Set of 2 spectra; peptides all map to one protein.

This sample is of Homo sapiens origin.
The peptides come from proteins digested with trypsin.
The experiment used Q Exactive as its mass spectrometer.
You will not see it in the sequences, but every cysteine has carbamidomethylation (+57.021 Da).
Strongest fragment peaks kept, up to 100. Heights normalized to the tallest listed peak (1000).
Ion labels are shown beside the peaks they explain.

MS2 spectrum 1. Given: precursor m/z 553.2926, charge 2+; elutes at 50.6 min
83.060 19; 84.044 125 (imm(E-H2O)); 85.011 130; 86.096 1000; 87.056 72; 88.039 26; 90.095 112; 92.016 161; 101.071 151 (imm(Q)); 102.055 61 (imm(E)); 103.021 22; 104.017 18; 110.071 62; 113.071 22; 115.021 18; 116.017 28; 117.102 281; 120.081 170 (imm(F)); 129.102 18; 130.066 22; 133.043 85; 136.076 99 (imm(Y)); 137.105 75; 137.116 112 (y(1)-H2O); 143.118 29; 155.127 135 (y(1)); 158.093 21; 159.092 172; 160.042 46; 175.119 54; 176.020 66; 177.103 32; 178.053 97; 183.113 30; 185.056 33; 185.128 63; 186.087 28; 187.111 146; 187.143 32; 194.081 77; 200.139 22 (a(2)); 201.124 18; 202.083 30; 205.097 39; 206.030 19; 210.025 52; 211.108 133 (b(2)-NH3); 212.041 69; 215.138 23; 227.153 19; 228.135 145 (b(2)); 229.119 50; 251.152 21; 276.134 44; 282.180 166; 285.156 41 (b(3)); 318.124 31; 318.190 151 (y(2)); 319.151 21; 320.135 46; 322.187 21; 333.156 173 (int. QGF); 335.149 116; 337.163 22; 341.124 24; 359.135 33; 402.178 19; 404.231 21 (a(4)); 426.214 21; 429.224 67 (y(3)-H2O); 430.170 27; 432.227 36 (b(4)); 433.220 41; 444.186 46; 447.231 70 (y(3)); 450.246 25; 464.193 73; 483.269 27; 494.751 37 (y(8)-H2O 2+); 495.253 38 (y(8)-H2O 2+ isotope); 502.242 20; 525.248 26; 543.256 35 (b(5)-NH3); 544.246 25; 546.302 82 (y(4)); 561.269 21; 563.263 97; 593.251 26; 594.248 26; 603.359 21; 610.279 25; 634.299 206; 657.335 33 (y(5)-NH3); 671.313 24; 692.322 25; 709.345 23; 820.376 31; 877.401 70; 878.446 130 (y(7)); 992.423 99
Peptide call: VQGFQVEYK[Label:13C(6)15N(2)] (prob. 99%)

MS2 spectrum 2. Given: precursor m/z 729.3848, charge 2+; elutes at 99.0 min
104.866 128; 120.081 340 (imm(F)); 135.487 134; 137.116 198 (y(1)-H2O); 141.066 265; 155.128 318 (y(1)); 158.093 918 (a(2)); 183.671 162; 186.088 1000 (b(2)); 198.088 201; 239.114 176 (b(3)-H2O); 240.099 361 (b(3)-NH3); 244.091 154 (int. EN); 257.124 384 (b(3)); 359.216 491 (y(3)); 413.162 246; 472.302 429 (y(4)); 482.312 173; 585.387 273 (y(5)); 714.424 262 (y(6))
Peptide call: NAAENMLEILGFK[Label:13C(6)15N(2)] (prob. 99%)

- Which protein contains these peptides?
  Double-stranded RNA-binding protein Staufen homolog 1 (STAU1, O95793).

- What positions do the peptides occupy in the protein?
  NAAENMLEILGFK (343-355), VQGFQVEYK (499-507).

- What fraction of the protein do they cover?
  22 of 577 residues, which is 4%.